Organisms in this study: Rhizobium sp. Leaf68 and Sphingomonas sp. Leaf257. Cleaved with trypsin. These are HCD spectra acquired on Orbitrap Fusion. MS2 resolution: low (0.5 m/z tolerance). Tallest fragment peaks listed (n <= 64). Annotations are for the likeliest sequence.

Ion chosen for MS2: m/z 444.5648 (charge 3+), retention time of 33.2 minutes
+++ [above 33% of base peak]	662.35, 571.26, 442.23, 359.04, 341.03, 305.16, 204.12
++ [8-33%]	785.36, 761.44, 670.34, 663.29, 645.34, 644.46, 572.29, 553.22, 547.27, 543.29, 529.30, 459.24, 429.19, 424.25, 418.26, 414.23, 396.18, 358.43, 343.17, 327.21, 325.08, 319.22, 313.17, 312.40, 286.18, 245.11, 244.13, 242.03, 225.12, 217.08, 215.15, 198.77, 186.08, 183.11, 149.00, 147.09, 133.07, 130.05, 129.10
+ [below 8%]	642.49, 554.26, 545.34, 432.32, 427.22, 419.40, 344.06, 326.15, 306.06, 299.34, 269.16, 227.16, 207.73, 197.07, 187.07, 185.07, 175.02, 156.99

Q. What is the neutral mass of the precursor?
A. 1330.673 Da, the result of (m/z minus 1.00728) times 3.

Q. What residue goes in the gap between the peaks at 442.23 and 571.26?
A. Observed 129.03, residue mass 129.04, matched to glutamate (E).

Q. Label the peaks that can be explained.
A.
147.09  y1
204.12  y2
305.16  y3
418.26  y4
547.27  y5
662.35  y6
761.44  y7
286.18  b2
343.17  b3
442.23  b4
571.26  b5
670.34  b6
785.36  b7
129.10  y1-H2O
186.08  y2-H2O
529.30  y5-H2O
269.16  b2-NH3
424.25  b4-H2O
553.22  b5-H2O
414.23  a4
543.29  a5
419.40  y4 isotope
572.29  b5 isotope
663.29  y6 isotope

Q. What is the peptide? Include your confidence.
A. ERGVEVDEITGK (prob. 99%)

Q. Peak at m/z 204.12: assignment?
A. The peak at m/z 204.12 is assigned to y2, which represents the last 2 residues (GK), charge 1+.

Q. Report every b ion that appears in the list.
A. b2, b3, b4, b5, b6 and b7.